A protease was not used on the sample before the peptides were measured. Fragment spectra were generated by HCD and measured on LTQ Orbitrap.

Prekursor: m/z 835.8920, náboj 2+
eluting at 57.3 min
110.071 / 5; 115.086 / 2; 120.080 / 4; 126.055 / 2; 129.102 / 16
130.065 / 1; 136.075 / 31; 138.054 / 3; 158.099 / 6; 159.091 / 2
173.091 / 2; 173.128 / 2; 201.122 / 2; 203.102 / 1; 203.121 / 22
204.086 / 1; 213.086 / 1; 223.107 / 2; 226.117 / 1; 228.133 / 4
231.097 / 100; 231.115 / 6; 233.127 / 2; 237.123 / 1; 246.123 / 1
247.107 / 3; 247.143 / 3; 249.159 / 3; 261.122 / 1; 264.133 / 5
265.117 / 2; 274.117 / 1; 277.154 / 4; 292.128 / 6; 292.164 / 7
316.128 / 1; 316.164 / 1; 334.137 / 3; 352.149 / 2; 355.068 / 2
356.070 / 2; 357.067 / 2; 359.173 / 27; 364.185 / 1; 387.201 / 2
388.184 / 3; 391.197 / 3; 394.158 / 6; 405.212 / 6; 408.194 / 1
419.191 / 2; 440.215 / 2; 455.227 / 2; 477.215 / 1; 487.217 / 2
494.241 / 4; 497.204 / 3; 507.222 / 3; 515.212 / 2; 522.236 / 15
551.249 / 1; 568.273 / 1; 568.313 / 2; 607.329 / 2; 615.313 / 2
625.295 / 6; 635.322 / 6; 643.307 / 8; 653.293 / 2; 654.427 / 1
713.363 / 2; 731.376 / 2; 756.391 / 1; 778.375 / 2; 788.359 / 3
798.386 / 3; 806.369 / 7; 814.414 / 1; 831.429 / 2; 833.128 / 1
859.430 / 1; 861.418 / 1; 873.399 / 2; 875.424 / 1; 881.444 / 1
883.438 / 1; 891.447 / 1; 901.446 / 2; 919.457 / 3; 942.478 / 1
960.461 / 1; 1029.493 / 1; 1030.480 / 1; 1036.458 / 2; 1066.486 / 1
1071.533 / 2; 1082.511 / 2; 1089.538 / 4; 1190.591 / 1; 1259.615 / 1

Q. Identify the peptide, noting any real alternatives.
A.
  MVQYIYKYTSYPD	99%

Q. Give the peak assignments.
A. 136.075 imm(Y); 203.121 a2; 213.086 y2-H2O; 228.133 int(VQ); 231.097 y2; 231.115 b2; 233.127 int(YP-CO); 237.123 int(YT-CO); 247.107 int(YT-H2O); 249.159 int(YI-CO); 261.122 int(YP); 264.133 int(QY-CO); 265.117 int(YT); 277.154 int(YI); 292.128 int(QY); 292.164 int(YK); 334.137 int(YTS-H2O); 352.149 int(YTS); 359.173 b3; 391.197 int(VQY); 394.158 y3; 405.212 int(QYI); 440.215 int(YIY); 455.227 b7-NH3++; 494.241 a4; 515.212 int(YTSY); 522.236 b4; 568.273 int(QYIY); 568.313 int(YIYK); 607.329 a5; 635.322 b5; 798.386 b6; 873.399 y7; 1036.458 y8; 1071.533 b8-H2O; 1089.538 b8; 1190.591 b9; 1259.615 b10-H2O

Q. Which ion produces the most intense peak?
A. The ion y2 accounts for m/z 231.097: the last 2 residues (PD), charge 1+.

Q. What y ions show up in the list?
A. y2, y3, y7 and y8.

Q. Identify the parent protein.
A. Tumor necrosis factor ligand superfamily member 10 (TNFSF10, P50591), residues 206 to 218.

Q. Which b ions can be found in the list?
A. b2, b3, b4, b5, b6, b8 and b9.